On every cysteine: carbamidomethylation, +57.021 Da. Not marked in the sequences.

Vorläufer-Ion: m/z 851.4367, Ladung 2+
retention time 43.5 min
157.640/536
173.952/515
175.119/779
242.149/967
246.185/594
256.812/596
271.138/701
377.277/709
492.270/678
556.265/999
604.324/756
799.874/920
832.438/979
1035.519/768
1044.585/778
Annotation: 246.185 y2; 604.324 y5; 832.438 y7; 1044.585 y9
Interpretation: LDDQWLVEVDDKVK 90%
Mods: none
Theoretical neutral mass: 1700.8621 Da
Precursor error: -1.9 ppm
Matched intensity: 28%
Bond coverage: 4 of 13
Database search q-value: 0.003
From protein: Regulator of ribosome biosynthesis (RRS1, Q08746)
Protein positions: 154-167
Measured neutral mass: 1700.859 Da

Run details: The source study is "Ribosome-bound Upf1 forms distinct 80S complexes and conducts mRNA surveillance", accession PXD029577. Sample origin: Saccharomyces cerevisiae. Conditions of this sample: method: Orbitrap Fusion Lumos, C-terminal FLAG tag dataset. Protein cleavage by trypsin.